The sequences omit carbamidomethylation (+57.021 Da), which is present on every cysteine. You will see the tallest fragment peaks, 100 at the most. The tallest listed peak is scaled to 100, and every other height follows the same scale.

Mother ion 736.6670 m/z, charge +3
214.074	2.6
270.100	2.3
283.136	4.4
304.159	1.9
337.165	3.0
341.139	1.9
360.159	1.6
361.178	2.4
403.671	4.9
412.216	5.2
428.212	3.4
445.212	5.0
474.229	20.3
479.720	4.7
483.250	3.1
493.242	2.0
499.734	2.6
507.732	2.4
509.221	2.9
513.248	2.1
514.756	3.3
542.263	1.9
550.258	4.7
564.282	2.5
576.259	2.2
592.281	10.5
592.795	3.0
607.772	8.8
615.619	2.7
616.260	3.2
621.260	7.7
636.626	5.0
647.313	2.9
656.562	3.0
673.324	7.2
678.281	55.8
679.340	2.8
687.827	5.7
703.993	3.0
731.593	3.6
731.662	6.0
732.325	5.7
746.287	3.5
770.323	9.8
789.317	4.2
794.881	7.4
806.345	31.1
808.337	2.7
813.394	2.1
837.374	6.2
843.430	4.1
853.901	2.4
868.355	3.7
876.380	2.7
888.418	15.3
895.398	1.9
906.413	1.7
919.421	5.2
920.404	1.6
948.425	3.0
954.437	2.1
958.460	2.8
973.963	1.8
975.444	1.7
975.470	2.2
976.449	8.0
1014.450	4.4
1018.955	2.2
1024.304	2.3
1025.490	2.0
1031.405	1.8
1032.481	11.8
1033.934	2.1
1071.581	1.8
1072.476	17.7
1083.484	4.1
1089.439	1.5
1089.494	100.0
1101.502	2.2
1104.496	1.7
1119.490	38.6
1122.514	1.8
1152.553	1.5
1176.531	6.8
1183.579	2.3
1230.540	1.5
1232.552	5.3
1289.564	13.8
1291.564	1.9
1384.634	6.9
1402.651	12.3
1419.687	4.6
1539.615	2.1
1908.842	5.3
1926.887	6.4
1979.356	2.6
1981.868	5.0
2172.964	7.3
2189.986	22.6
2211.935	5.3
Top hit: GPAGPP(ox)GPP(ox)GASGSP(ox)GLQGM(ox)P(ox)GER
Confidence: fair
Neutral mass: 2206.979 Da
Assigned peaks: 304.159 y2 | 361.178 y3 | 474.229 y4 | 621.260 y5 | 678.281 y6 | 806.345 y7 | 403.671 y7^2 | 919.421 y8 | 976.449 y9 | 1089.494 y10 | 1176.531 y11 | 283.136 b4 | 493.242 b6 | 550.258 b7 | 647.313 b8 | 888.418 b11 | 975.444 b12 | 1032.481 b13 | 1119.490 b14 | 1232.552 b15 | 1289.564 b16 | 1402.651 b17 | 789.317 y7-NH3 | 479.720 y9-H2O^2 | 1025.490 y10-CH4SO | 1072.476 y10-NH3 | 1908.842 y20-NH3 | 954.437 y20-H2O^2 | 1018.955 y22-NH3^2 | 1014.450 b13-H2O | 1101.502 b14-H2O | 1384.634 b17-H2O | 1104.496 precursor^2 | 412.216 internal-P(ox)GLQ

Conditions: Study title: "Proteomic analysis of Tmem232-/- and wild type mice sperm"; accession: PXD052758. Organism of origin: Mus musculus. Sample conditions: material: sperm from caudal epididymis; time: 8 weeks old; multiplexed genotypes: Tmem232 knockout and wild type. Digested with trypsin. Mass spectrometer: timsTOF Pro. Charge deconvolution was applied to those fragments whose charge was readable.